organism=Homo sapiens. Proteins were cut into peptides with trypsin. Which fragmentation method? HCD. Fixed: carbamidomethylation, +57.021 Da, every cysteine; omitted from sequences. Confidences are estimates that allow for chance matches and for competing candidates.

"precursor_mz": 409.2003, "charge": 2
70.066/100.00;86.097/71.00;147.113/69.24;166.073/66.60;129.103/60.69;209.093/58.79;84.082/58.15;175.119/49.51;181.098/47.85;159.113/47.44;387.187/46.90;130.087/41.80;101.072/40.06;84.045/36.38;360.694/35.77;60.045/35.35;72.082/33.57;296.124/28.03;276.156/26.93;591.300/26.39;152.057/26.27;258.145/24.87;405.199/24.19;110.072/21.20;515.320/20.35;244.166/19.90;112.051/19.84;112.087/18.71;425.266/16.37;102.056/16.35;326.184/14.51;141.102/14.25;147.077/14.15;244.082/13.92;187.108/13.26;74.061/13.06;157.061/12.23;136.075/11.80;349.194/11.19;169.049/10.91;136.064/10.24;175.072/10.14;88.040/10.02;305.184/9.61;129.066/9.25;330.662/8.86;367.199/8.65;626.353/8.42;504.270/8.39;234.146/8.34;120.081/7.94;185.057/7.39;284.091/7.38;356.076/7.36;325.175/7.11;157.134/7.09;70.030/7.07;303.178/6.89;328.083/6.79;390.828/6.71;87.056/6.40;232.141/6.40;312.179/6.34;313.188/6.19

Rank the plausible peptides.
EPSVEEK
ID confidence: 0.98
Other contenders: nothing close

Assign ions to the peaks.
imm. S: 60.045
imm. P: 70.066
imm. V: 72.082
imm. E-H2O: 84.045
imm. K-NH3: 84.082
a1: 102.056
y1-H2O: 129.103
y1-NH3: 130.087
y1: 147.113
b2-H2O: 209.093
y2-H2O: 258.145
y2: 276.156
b3-H2O: 296.124
y3-H2O: 387.187
y3: 405.199
y4: 504.270
y5: 591.300

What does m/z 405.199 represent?
m/z 405.199 is assigned as y3, that is, the last 3 residues (EEK), charge 1+.

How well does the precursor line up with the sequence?
Error in ppm: -0.6 (calculated m/z 409.2005).